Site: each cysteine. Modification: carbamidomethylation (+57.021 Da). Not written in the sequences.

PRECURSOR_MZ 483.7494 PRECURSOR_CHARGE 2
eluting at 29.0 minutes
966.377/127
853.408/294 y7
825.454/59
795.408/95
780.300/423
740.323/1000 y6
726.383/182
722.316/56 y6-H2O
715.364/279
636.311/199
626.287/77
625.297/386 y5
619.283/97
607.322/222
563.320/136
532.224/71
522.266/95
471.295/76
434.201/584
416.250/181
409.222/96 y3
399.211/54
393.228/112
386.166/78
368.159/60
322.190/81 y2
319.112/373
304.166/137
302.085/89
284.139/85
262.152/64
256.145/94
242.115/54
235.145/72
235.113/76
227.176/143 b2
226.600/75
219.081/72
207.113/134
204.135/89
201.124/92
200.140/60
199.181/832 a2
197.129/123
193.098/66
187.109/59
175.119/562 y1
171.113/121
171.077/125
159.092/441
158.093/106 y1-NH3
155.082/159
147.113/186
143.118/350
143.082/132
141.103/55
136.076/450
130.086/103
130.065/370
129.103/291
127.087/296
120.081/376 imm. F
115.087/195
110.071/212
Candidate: LLDSESFR
Estimated probability: 99%
Modified residues: none
Formula: C42H67N11O15
Monoisotopic mass: 965.4818 Da
Precursor error: +2.5 ppm
Explained intensity: 32%
Cleavages seen: 6 of 7
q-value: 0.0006
Order taken from the database: S4-E5

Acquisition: The sample originates from Arabidopsis thaliana. Sample conditions: strain: Col-0; genotype: wild type; treatment: 15N metabolic labelling. The proteins had been digested by trypsin. Instrument used: Orbitrap Exploris 240. Fragmentation used: HCD.